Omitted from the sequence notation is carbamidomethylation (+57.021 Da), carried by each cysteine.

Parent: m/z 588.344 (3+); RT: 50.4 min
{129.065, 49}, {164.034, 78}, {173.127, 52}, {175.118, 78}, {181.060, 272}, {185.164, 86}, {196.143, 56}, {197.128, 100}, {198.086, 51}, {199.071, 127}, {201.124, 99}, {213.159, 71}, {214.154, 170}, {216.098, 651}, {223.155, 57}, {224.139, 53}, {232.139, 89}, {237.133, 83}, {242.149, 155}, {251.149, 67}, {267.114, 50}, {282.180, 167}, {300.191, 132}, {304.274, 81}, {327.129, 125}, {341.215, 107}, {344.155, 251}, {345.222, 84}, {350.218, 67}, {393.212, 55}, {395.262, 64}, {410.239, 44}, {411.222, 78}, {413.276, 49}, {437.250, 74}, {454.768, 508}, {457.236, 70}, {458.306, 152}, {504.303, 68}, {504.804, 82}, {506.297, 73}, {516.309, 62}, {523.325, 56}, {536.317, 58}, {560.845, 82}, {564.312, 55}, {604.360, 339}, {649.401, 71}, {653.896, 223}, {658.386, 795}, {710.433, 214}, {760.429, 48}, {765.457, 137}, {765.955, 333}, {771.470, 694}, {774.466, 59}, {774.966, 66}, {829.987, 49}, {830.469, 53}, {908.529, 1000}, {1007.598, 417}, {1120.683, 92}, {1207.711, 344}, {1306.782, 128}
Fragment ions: 175.118 is y1 +R; 232.139 is y2 +G; 345.222 is y3 +L; 458.306 is y4 +I; 658.386 is y6 +AE; 771.470 is y7 +L; 908.529 is y8 +H; 454.768 is y8(2+); 1007.598 is y9 +V; 504.303 is y9(2+); 1120.683 is y10 +L; 560.845 is y10(2+); 1207.711 is y11 +S; 604.360 is y11(2+); 1306.782 is y12 +V; 653.896 is y12(2+); 710.433 is y13(2+) +L; 774.466 is y14(2+) +Q; 216.098 is b2 +SQ; 344.155 is b3 +Q; 457.236 is b4 +L; 765.457 is y14-H2O(2+); 765.955 is y14-NH3(2+); 829.987 is y15-NH3(2+); 198.086 is b2-H2O; 199.071 is b2-NH3; 327.129 is b3-NH3; 173.127 is internal SL-CO; 185.164 is internal LV-CO; 201.124 is internal SL; 213.159 is internal LV; 214.154 is internal QL-CO; 223.155 is internal HL-CO; 237.133 is internal VH; 242.149 is internal QL; 251.149 is internal HL; 282.180 is internal LVS-H2O; 300.191 is internal LVS; 341.215 is internal QLV; 350.218 is internal LVH; 413.276 is internal LVSL; 437.250 is internal SLVH; 504.804 is y9(2+) 13C; 774.966 is y14(2+) 13C
Likeliest peptide: SQQLVSLVHLAEILGR
Assignment confidence: secure
Matched intensity: 86%; Organism: Toxoplasma gondii; Neutral mass: 1762.010 Da

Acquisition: The sample comes from Toxoplasma gondii GT1. Tachyzoite lysates immunoprecipitated with anti-HA (Protein A beads); inputs urea/trypsin digested, IPs digested with iST kit (Trypsin/LysC); nanoLC C18 90 min gradient on Q Exactive HF, DDA top20 HCD. Sample conditions: material: tachyzoites. For digestion, trypsin was used.